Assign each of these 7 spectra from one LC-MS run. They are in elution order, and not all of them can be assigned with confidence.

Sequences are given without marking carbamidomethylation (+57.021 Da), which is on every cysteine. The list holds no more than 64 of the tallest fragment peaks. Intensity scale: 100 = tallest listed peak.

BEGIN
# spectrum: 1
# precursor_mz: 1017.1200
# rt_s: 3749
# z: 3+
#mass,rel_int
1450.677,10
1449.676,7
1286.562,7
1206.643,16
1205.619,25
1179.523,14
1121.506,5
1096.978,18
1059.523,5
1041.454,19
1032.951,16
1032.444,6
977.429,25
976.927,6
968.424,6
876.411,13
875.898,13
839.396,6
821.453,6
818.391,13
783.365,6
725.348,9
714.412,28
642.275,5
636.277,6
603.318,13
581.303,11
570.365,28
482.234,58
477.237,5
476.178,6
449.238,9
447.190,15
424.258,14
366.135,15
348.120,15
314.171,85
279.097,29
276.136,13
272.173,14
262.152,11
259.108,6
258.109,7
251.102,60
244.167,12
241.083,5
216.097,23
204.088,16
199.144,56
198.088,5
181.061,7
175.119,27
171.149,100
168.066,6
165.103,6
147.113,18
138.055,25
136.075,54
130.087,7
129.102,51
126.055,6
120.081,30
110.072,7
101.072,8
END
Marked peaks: [(147.113, "y1"), (570.365, "y5"), (714.412, "y7"), (1205.619, "y11"), (603.318, "y11 2+"), (1449.676, "y13"), (725.348, "y13 2+"), (818.391, "y15 2+"), (875.898, "y16 2+"), (976.927, "y18 2+"), (1041.454, "y19 2+"), (1286.562, "y23 2+"), (199.144, "b2"), (314.171, "b3"), (477.237, "b4"), (839.396, "b7"), (129.102, "y1-H2O"), (130.087, "y1-NH3"), (968.424, "y18-NH3 2+"), (1032.444, "y19-H2O 2+"), (1032.951, "y19-NH3 2+"), (1096.978, "y20-NH3 2+"), (171.149, "a2"), (449.238, "a4"), (198.088, "SQ-H2O internal"), (216.097, "SQ internal"), (251.102, "YS internal"), (258.109, "QE internal"), (276.136, "QF internal"), (279.097, "DY internal"), (424.258, "PPTK internal"), (101.072, "immonium Q"), (120.081, "immonium F"), (136.075, "immonium Y"), (977.429, "y18 2+ M+1"), (1450.677, "y13 M+1")]
Call: VVDYSQFQESDDADEDYGRDSGPPTKK picked at isotope +1
Estimated probability: 0.90
Molecular formula: C129H190N34O52
Calculated monoisotopic mass: 3047.3268 Da
Backbone bonds with an ion: 13 of 26
Observed mass: 3048.338 Da (M+1 peak)
Residues whose order the peaks leave open: S5-F7, S10-D11, A13-D14, E15-D16, Y17-D20, S21-G22, P23-K26

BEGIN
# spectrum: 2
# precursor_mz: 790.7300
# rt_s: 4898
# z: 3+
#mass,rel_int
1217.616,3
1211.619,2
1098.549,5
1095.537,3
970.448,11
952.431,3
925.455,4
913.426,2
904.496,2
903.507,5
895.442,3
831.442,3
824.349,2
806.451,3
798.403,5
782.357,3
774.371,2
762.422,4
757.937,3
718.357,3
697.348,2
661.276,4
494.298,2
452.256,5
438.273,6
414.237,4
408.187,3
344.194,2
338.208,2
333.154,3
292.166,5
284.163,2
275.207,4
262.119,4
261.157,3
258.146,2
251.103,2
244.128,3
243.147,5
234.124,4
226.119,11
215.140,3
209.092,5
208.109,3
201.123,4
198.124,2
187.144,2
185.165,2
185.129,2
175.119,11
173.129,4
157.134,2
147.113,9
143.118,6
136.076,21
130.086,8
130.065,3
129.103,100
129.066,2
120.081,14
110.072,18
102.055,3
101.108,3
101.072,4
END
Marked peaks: [(147.113, "y1"), (275.207, "y2"), (438.273, "y3"), (697.348, "y6"), (798.403, "y7"), (913.426, "y8"), (970.448, "y9"), (1098.549, "y10"), (1211.619, "y11"), (243.147, "b2"), (762.422, "b7"), (129.103, "y1-H2O"), (130.086, "y1-NH3"), (952.431, "y9-H2O"), (226.119, "b2-NH3"), (101.108, "a1"), (333.154, "NFA internal"), (414.237, "IKGD internal"), (120.081, "immonium F"), (136.076, "immonium Y")]
Call: KNFATSLYSM(+15.99)IKGDTSGDYKK
Estimated probability: 0.99
Molecular formula: C104H164N26O35S
Calculated monoisotopic mass: 2369.1573 Da
Backbone bonds with an ion: 11 of 20
Observed mass: 2369.168 Da
Residues whose order the peaks leave open: K1-N2, F3-L7, Y8-M10, S16-D18

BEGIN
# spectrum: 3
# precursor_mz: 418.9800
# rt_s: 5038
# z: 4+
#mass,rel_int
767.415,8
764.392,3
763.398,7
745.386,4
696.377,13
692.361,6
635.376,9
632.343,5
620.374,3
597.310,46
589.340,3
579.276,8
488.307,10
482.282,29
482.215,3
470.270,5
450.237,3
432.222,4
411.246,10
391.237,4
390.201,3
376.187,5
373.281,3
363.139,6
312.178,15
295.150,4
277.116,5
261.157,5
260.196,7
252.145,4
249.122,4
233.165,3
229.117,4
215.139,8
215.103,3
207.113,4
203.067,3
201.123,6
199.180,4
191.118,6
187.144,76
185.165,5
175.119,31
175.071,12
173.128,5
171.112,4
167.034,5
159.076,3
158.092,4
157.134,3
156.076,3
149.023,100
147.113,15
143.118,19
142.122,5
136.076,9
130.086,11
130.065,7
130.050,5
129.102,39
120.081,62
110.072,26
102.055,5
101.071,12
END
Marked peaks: [(175.119, "y1"), (312.178, "y2"), (411.246, "y3"), (482.282, "y4"), (597.310, "y5"), (696.377, "y6"), (767.415, "y7"), (215.139, "b2"), (158.092, "y1-NH3"), (295.150, "y2-NH3"), (187.144, "a2"), (143.118, "AV-CO internal"), (171.112, "AV internal"), (173.128, "LS-CO internal"), (175.071, "SS internal"), (201.123, "LS internal"), (215.103, "VD internal"), (249.122, "FE-CO internal"), (277.116, "FE internal"), (390.201, "FEL internal"), (450.237, "SSKF internal"), (102.055, "immonium E"), (110.072, "immonium H"), (120.081, "immonium F")]
Call: TLSSKFELAVDAVHR
Estimated probability: 0.99
Molecular formula: C74H121N21O23
Calculated monoisotopic mass: 1671.8944 Da
Backbone bonds with an ion: 8 of 14
Observed mass: 1671.891 Da
Residues whose order the peaks leave open: T1-L2, S3-L8

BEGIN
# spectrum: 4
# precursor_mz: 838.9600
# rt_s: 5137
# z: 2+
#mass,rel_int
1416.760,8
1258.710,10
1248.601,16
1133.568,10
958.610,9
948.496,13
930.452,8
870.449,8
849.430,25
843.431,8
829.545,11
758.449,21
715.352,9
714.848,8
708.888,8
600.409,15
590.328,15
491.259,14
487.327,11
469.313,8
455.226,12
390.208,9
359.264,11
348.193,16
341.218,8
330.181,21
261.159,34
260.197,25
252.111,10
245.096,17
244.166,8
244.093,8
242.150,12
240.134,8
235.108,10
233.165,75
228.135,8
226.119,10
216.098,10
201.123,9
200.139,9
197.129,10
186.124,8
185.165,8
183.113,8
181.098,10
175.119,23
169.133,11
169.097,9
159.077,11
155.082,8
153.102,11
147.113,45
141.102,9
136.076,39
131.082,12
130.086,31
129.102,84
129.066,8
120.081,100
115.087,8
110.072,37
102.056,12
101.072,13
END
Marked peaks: [(147.113, "y1"), (260.197, "y2"), (359.264, "y3"), (487.327, "y4"), (600.409, "y5"), (829.545, "y7"), (1258.710, "y11"), (1416.760, "y13"), (708.888, "y13 2+"), (261.159, "b2"), (348.193, "b3"), (129.102, "y1-H2O"), (130.086, "y1-NH3"), (469.313, "y4-H2O"), (330.181, "b3-H2O"), (233.165, "a2"), (216.098, "SAG internal"), (341.218, "LQV internal"), (101.072, "immonium Q"), (102.056, "immonium E"), (120.081, "immonium F")]
Call: LFSAGNEETKLQVLK
Estimated probability: 0.90
Molecular formula: C75H125N19O24
Calculated monoisotopic mass: 1675.9145 Da
Backbone bonds with an ion: 9 of 14
Observed mass: 1675.905 Da
Residues whose order the peaks leave open: L1-F2, G5-E8, T9-K10

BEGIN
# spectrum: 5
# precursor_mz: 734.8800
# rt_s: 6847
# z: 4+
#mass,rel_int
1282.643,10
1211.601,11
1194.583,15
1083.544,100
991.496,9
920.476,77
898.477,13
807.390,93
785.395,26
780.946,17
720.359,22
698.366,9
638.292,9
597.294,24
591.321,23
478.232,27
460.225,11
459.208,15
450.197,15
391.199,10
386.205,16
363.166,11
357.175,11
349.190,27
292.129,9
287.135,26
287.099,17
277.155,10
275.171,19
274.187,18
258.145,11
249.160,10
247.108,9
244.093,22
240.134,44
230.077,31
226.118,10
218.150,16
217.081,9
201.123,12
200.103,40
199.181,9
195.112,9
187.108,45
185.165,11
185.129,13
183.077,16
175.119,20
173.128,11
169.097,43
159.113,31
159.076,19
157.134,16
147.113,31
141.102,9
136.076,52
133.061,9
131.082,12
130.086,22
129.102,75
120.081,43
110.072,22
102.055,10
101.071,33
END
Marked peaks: [(147.113, "y1"), (218.150, "y2"), (349.190, "y3"), (478.232, "y4"), (591.321, "y5"), (720.359, "y6"), (807.390, "y7"), (920.476, "y8"), (1083.544, "y9"), (1211.601, "y10"), (1282.643, "y11"), (230.077, "b2"), (287.099, "b3"), (129.102, "y1-H2O"), (130.086, "y1-NH3"), (201.123, "y2-NH3"), (460.225, "y4-H2O"), (597.294, "y10-H2O 2+"), (131.082, "SA-CO internal"), (159.076, "SA internal"), (159.113, "VS-CO internal"), (169.097, "VS-H2O internal"), (187.108, "VS internal"), (200.103, "AQ internal"), (217.081, "SE internal"), (240.134, "EK-H2O internal"), (249.160, "YL-CO internal"), (258.145, "EK internal"), (277.155, "YL internal"), (287.135, "SAQ internal"), (292.129, "QY internal"), (363.166, "AQY internal"), (386.205, "KQE internal"), (450.197, "SAQY internal"), (459.208, "SEIE internal"), (101.071, "immonium Q"), (102.055, "immonium E"), (136.076, "immonium Y")]
Call: (+43.01)-DAGIREAKAKQEKVSAQYLSEIEMAK
Estimated probability: 0.90
Molecular formula: C125H210N36O43S
Calculated monoisotopic mass: 2935.5073 Da
Backbone bonds with an ion: 13 of 25
Observed mass: 2935.491 Da
Residues whose order the peaks leave open: D1-A2, I4-S15

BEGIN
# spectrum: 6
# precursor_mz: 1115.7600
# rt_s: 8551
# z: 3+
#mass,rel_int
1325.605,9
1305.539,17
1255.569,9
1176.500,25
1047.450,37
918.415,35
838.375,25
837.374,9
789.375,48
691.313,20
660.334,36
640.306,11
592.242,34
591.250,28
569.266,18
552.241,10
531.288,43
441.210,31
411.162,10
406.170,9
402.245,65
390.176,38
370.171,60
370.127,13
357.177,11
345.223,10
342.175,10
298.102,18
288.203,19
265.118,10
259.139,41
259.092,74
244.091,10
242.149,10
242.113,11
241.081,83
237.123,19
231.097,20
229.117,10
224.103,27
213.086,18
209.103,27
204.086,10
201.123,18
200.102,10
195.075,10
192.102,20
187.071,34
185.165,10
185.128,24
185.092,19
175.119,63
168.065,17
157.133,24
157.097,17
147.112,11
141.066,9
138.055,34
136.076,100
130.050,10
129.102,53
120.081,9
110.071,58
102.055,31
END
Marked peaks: [(175.119, "y1"), (288.203, "y2"), (345.223, "y3"), (402.245, "y4"), (531.288, "y5"), (660.334, "y6"), (789.375, "y7"), (918.415, "y8"), (1047.450, "y9"), (1176.500, "y10"), (1305.539, "y11"), (259.092, "b2"), (241.081, "b2-H2O"), (102.055, "a1"), (231.097, "a2"), (187.071, "EG internal"), (201.123, "VE-CO internal"), (229.117, "VE internal"), (242.149, "IQ internal"), (244.091, "QD internal"), (357.177, "IQD internal"), (136.076, "immonium Y")]
Call: EEIQDEEDDDDYVEEGEEEEEEEEGGLR picked at isotope +1
Estimated probability: 0.60
Lower-ranked matches: EEIQ(+0.98)DEEDDDDYVEEGEEEEEEEEGGLR - 0.30
Observed mass: 3344.258 Da (M+1 peak)

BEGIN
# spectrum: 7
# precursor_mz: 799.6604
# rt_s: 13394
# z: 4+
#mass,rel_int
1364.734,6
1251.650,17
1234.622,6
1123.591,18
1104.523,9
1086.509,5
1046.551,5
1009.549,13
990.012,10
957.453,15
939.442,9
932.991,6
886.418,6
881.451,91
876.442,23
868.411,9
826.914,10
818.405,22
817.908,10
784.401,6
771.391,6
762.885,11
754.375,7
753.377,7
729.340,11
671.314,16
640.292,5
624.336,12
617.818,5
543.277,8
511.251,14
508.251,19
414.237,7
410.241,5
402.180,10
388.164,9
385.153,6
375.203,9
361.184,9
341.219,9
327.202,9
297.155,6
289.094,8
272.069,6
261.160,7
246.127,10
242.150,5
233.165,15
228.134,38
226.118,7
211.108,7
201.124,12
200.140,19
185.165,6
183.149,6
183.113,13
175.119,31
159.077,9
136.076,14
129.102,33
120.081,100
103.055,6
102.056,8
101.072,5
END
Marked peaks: [(175.119, "y1"), (361.184, "y3"), (508.251, "y4"), (671.314, "y5"), (784.401, "y6"), (881.451, "y7"), (1009.549, "y8"), (1123.591, "y9"), (375.203, "y9 3+"), (1251.650, "y10"), (1364.734, "y11"), (762.885, "y12 2+"), (826.914, "y13 2+"), (876.442, "y14 2+"), (932.991, "y15 2+"), (990.012, "y16 2+"), (1046.551, "y17 2+"), (414.237, "b4"), (771.391, "b7"), (886.418, "b8"), (957.453, "b9"), (1104.523, "b10"), (1234.622, "y10-NH3"), (617.818, "y10-NH3 2+"), (817.908, "y13-H2O 2+"), (818.405, "y13-NH3 2+"), (211.108, "b2-H2O"), (511.251, "b5-H2O"), (624.336, "b6-H2O"), (753.377, "b7-H2O"), (868.411, "b8-H2O"), (939.442, "b9-H2O"), (1086.509, "b10-H2O"), (102.056, "a1"), (201.124, "a2"), (200.140, "LN-CO internal"), (228.134, "LN internal"), (233.165, "FL-CO internal"), (242.150, "IQ internal"), (261.160, "FL internal"), (289.094, "QC internal"), (327.202, "NLV internal"), (341.219, "LNL internal"), (388.164, "VQC internal"), (402.180, "QCI internal"), (101.072, "immonium Q"), (120.081, "immonium F"), (136.076, "immonium Y")]
Call: EVKGDLEN(+0.98)AFLNLVQCIQNKPLYFADR
Estimated probability: 0.99
Molecular formula: C143H223N37O44S
Calculated monoisotopic mass: 3194.6070 Da
Backbone bonds with an ion: 20 of 26
Observed mass: 3194.612 Da
Residues whose order the peaks leave open: E1-G4, D5-E7, A25-D26

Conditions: The sample was sourced from Homo sapiens. Recorded for this sample: material: primary fibroblasts; treatment: untreated control; extract: cytoplasmic fraction; method: LC-MS/MS data-dependent, Q Exactive, label-free. Protease used: trypsin. Fragmentation by HCD.